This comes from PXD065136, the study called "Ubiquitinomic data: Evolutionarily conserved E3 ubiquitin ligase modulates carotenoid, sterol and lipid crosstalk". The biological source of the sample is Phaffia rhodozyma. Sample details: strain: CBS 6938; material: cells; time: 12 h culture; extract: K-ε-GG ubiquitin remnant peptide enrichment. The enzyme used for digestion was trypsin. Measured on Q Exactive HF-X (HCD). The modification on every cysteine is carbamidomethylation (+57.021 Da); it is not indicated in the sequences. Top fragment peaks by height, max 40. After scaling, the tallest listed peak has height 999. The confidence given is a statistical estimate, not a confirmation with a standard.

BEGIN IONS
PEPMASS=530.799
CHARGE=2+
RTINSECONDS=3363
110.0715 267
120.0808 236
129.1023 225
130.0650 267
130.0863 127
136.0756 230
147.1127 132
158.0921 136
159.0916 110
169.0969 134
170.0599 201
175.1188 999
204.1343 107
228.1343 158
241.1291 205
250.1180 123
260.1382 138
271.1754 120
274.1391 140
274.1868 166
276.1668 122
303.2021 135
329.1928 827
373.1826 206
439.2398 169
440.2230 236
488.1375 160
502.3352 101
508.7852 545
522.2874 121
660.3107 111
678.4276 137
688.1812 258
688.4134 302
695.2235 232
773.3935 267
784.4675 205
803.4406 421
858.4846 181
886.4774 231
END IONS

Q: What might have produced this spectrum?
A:
- TRDWTLLR (0.99)

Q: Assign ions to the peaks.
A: 158.0921 y1-NH3 | 159.0916 Imm-W | 175.1188 y1 | 241.1291 b2-NH3 | 271.1754 y2-NH3 | 373.1826 b3 | 502.3352 y4 | 522.2874 prec-NH3^2 | 660.3107 b5 | 688.4134 y5 | 773.3935 b6 | 803.4406 y6 | 858.4846 a7 | 886.4774 b7

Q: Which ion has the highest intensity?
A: m/z 175.1188, ion y1, the last residue (R), charge 1+.

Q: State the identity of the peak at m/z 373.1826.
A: The peak at m/z 373.1826 comes from b3, that is, the first 3 residues (TRD), charge 1+.